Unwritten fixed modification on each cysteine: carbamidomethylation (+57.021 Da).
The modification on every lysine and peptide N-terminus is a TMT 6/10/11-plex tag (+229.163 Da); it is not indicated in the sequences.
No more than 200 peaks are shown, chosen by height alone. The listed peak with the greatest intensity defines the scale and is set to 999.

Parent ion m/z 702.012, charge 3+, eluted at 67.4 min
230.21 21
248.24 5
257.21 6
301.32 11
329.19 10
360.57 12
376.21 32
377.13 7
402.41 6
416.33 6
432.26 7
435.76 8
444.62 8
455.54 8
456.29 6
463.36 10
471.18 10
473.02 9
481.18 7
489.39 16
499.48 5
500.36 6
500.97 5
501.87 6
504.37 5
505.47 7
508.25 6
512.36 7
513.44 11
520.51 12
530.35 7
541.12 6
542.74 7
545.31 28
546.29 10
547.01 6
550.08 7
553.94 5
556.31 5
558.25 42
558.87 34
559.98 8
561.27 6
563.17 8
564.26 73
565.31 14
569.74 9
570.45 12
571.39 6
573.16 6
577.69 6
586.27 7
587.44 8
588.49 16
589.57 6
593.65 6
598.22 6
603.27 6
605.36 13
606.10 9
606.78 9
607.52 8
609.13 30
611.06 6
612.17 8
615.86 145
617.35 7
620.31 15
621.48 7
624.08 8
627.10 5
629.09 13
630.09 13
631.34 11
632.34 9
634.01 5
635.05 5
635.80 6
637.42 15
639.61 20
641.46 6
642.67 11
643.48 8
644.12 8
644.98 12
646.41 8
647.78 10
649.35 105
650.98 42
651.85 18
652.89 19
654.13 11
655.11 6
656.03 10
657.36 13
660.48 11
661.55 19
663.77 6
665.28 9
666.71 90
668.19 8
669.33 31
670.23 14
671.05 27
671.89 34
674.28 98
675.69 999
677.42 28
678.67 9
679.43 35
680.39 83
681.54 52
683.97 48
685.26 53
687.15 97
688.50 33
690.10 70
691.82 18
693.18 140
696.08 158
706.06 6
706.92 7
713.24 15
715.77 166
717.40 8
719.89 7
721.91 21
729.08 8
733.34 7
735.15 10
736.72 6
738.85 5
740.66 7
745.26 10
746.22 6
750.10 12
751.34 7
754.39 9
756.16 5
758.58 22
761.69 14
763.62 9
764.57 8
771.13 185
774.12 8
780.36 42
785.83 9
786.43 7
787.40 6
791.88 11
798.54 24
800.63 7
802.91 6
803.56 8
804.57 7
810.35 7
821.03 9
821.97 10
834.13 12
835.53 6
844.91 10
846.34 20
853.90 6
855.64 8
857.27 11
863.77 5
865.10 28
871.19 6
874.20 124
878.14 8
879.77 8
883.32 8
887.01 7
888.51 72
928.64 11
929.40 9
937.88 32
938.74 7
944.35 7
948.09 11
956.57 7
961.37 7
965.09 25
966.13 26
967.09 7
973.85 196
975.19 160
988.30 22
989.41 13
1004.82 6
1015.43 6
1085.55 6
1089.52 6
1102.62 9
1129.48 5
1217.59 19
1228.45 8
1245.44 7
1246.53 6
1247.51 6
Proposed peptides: {"VSEEAESQQWDTSK, carrying a sodium ion in place of a proton (+21.982 Da) at an undetermined site": 0.90}
Protein: Spectrin beta chain, non-erythrocytic 1 (Sptbn1, Q62261)
Organism: Mus musculus
Measured neutral mass: 2103.014 Da
Fragment ions: y1 = 376.21, y1+i = 377.13, y3 = 564.26, y3+i = 565.31, b9²⁺ = 609.13, y8²⁺ = 615.86, b4 = 674.28, y9²⁺ = 680.39, b10-H2O²⁺ = 693.18, parent-H2O³⁺ = 696.08, y10²⁺ = 715.77, b11²⁺ = 771.13, y11²⁺ = 780.36, a6 = 846.34, b13²⁺ = 865.10, b6 = 874.20, y13²⁺ = 888.51

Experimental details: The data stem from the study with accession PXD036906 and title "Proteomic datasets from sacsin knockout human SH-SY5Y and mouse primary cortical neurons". Organism of origin: Mus musculus. For digestion, trypsin was used. The experiment used CID for fragmentation. MS2 resolution: low (0.5 m/z tolerance).